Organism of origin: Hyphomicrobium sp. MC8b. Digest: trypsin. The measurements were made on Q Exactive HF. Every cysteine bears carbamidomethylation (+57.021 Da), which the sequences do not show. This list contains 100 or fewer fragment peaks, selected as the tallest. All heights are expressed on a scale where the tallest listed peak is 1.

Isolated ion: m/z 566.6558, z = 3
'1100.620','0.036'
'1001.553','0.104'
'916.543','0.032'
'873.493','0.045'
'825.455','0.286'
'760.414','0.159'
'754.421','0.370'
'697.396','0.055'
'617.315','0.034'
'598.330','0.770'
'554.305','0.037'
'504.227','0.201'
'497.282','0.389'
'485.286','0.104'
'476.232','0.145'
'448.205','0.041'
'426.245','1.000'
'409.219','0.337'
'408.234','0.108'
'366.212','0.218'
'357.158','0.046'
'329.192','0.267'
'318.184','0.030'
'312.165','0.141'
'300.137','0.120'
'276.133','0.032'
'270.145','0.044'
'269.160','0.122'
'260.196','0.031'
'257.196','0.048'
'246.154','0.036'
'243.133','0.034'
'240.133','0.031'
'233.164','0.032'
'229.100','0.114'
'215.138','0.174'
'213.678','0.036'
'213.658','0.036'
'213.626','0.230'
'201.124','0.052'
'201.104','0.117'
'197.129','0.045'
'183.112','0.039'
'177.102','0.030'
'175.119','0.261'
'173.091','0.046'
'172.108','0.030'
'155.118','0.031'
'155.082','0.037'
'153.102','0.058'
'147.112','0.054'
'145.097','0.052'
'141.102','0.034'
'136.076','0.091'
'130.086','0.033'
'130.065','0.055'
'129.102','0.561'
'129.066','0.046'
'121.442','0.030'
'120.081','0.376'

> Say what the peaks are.
imm. F (120.081), internal AG (129.066), b2++ (129.102), internal TA-CO (145.097), internal PG (155.082), internal TA (173.091), y1+ (175.119), internal VT-H2O (183.112), internal PM-CO (201.104), internal VT (201.124), y4++ (213.626), internal PM (229.100), b2+ (257.196), internal TAP (270.145), internal AGF (276.133), internal PMA (300.137), y3-NH3+ (312.165), y3+ (329.192), internal PMAG (357.158), y4-H2O+ (408.234), y4-NH3+ (409.219), y4+ (426.245), b4+ (485.286), y5+ (497.282), internal PMAGF (504.227), y6+ (598.330), y7+ (697.396), y8+ (754.421), b7+ (760.414), y9+ (825.455), b8+ (873.493), b10+ (1001.553), b11+ (1100.620)

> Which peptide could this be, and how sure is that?
KKPMAGFIAGVTAPPGR
Conf.: very strong

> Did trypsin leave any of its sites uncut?
Missed after K1; count 1.